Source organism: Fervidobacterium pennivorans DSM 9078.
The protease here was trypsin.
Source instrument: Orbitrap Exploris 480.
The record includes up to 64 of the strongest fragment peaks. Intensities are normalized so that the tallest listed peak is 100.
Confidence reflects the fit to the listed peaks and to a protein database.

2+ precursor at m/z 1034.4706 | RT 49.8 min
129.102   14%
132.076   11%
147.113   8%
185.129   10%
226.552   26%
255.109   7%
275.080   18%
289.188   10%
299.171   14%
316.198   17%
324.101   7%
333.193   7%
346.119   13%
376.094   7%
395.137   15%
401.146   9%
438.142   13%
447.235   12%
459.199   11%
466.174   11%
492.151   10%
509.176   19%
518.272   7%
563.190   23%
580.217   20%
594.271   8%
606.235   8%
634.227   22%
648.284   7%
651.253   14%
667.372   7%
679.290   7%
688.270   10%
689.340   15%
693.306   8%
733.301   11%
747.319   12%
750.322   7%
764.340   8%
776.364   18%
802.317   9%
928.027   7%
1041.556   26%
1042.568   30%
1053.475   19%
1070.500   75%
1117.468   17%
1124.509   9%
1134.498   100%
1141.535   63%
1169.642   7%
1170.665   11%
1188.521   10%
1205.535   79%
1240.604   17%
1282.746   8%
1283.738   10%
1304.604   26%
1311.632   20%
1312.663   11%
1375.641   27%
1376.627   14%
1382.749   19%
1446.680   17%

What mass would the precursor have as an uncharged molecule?
First m/z − 1.00728, then × 2: 2066.927 Da.

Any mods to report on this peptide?
Yes, the peptide is modified: carbamidomethylation on C4 and oxidation on M12.

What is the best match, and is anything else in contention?
IANC(cam)YAAVAPNM(ox)SGNANWK [high]

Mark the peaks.
- y1 +K, 147.11
- y2 +W, 333.19
- y3 +N, 447.24
- y4 +A, 518.27
- y6 +GN, 689.34
- y7 +S, 776.36
- y10 +PNM(ox), 1134.50
- y11 +A, 1205.54
- y12 +V, 1304.60
- y13 +A, 1375.64
- y14 +A, 1446.68
- b2 +IA, 185.13
- b3 +N, 299.17
- b4 +C(cam), 459.20
- b6 +YA, 693.31
- b7 +A, 764.34
- y1-H2O, 129.10
- y10-CH4SO, 1070.50
- y10-NH3, 1117.47
- y11-CH4SO, 1141.54
- y11-NH3, 1188.52
- y11-H2O 2+, 594.27
- y12-CH4SO, 1240.60
- b7-NH3, 747.32
- int. ANC(cam), 346.12
- int. C(cam)YA, 395.14
- int. NC(cam)Y, 438.14
- int. C(cam)YAA, 466.17

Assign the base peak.
At m/z 1134.498: y10, corresponding to the last 10 residues (PNMSGNANWK), charge 1+.

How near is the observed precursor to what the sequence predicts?
Using the theoretical m/z of 1034.4724, one obtains an error of -1.7 ppm.

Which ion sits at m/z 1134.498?
It is y10 at m/z 1134.498: the last 10 residues (PNMSGNANWK), charge 1+.

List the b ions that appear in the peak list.
b2, b3, b4, b6 and b7.